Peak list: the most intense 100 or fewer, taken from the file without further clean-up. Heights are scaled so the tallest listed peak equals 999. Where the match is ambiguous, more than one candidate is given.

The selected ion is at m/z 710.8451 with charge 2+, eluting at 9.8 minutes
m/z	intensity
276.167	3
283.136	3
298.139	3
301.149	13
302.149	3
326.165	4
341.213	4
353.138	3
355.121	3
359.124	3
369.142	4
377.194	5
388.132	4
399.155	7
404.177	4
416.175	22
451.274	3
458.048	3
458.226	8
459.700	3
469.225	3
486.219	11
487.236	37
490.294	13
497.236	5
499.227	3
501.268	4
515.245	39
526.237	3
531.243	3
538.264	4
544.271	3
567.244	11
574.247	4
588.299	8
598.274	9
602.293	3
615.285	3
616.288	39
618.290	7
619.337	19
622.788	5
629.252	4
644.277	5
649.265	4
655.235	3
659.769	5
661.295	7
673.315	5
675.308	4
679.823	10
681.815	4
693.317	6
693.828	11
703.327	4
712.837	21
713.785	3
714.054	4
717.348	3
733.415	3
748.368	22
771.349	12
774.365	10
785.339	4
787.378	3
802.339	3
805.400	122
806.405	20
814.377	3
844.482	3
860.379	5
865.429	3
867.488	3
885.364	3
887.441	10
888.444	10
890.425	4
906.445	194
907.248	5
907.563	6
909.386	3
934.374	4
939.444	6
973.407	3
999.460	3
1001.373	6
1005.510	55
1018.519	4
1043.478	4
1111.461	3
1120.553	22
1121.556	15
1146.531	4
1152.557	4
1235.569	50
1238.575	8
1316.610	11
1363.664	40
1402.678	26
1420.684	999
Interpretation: GKDDVTGEELTTR (very strong, 99%)
Formula: C57H97N17O25
Theoretical neutral mass: 1419.6842 Da
Intensity explained: 79%
Cleavages seen: 10 of 12
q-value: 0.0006
Precursor neutral mass: 1419.676 Da
Peptide ends: one end was not made by the enzyme
Assignments: y2 276.167; b3-18 283.136; b3 301.149; b3 isotope 302.149; b4 416.175; y4 490.294; b5-18 497.236; b5 515.245; a6 588.299; b6-18 598.274; b12-17^2 615.285; b6 616.288; y11^2 618.290; y5 619.337; b7 673.315; y7 805.400; y7 isotope 806.405; y8 906.445; y9 1005.510; y10 1120.553; y10 isotope 1121.556; y11 1235.569; y12 1363.664; precursor 1420.684

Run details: Proteins were proteolysed with trypsin. Data were collected on timsTOF Pro.